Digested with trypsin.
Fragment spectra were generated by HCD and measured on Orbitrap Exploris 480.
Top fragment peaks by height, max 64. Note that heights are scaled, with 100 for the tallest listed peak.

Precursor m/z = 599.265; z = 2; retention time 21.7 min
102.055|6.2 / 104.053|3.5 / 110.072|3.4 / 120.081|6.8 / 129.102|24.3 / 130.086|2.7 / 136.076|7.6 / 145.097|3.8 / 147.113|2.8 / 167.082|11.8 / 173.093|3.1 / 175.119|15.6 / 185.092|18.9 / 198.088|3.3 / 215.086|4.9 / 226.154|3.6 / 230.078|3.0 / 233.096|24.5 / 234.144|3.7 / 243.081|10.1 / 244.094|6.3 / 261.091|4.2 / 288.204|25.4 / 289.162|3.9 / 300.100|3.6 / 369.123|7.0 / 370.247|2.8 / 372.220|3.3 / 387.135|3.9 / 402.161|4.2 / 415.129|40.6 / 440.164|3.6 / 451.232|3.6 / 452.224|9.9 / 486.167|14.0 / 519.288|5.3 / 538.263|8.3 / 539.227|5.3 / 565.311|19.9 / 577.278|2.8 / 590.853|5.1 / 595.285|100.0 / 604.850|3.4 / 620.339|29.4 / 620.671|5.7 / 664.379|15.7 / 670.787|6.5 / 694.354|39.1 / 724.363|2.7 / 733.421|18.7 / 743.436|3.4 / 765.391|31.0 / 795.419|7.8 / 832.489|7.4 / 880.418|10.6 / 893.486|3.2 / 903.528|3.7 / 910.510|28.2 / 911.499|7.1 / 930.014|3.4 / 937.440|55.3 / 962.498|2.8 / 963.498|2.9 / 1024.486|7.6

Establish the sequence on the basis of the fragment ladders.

The uncharged mass of the precursor at m/z 599.265 (2+) is 1196.515 Da.

y ladder (C-terminus first), start = water + proton (19.018):
y1 175.119: +156.101 = R
y3 451.232: +276.113 = a gap that may be E + F (this step gives no order)
y4 538.263: +87.031 = S
y5 595.285: +57.022 = G
y6 694.354: +99.069 = V
y7 765.391: +71.037 = A
y8 880.418: +115.027 = D
y9 937.440: +57.022 = G
What is left from the last y ion to MH+: 260.08 = a gap that may be E + M (this step gives no order)

These steps get as far as [gap 260.08]GDAVGS[gap 276.113]R, leaving the gaps open.

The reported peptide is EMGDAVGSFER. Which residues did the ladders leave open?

260.08: EM, 260.083 by calculation
276.113: FE, 276.111 by calculation
The peptide's calculated mass is 1196.513 Da.

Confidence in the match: almost certain, 99%
Fragment matches: {"595.285": "y5", "937.440": "y9", "415.129": "b4-H2O", "694.354": "y6", "765.391": "y7", "233.096": "a2", "175.119": "y1", "486.167": "b5-H2O", "880.418": "y8", "243.081": "b2-H2O", "538.263": "y4", "120.081": "immonium F", "244.094": "internal GDA", "102.055": "a1", "261.091": "b2", "300.100": "b3-H2O", "451.232": "y3", "104.053": "immonium M", "577.278": "y5-H2O"}